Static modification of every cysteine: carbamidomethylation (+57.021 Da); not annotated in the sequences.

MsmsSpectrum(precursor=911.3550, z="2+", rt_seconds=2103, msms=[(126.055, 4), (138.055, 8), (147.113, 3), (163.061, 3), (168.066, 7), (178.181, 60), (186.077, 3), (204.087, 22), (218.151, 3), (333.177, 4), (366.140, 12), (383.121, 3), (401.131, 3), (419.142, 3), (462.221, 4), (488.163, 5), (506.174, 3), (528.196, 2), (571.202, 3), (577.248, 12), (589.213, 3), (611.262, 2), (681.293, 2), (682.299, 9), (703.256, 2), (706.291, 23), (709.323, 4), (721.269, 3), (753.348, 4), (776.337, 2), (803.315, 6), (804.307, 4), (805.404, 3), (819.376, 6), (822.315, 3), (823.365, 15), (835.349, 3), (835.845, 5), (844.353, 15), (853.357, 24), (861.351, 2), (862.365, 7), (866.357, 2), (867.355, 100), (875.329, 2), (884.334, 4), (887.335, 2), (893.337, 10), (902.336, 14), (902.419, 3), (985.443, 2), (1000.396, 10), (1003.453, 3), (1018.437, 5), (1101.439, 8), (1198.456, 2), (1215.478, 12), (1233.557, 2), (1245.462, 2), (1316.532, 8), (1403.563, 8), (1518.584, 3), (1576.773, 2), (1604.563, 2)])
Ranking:
1. ESSDSTNTT[Phospho]IEDEDAK (0.98)
Formula: C67H109N18O39P
Theoretical neutral mass: 1820.6837 Da
Precursor error: +6.4 ppm
Backbone bonds with an ion: 14 of 15
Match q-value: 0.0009
Source protein: Calcium/calmodulin-dependent protein kinase type II subunit beta (Camk2b, P28652)
Position in protein: 393-408
Neutral mass: 1820.695 Da
Annotated peaks: 147.113 = y1+; 218.151 = y2+; 333.177 = y3+; 462.221 = y4+; 577.248 = y5+; 706.291 = y6+; 819.376 = y7+; 1000.396 = y8+; 1101.439 = y9+; 1215.478 = y10+; 1316.532 = y11+; 1403.563 = y12+; 1518.584 = y13+; 803.315 = y14++; 419.142 = b4+; 506.174 = b5+; 721.269 = b7+; 822.315 = b8+; 1245.462 = b11+; 1604.563 = b14+; 902.419 = y8-H3PO4+; 1003.453 = y9-H3PO4+; 1198.456 = y10-NH3+; 401.131 = b4-H2O+; 488.163 = b5-H2O+; 589.213 = b6-H2O+; 703.256 = b7-H2O+; 804.307 = b8-H2O+; 1018.437 = b10-H3PO4+; 862.365 = precursor-H3PO4++

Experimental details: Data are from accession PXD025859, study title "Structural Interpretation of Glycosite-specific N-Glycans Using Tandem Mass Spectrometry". Proteins were subjected to digestion with trypsin. Precursors were fragmented using HCD; instrument: Orbitrap Fusion Lumos.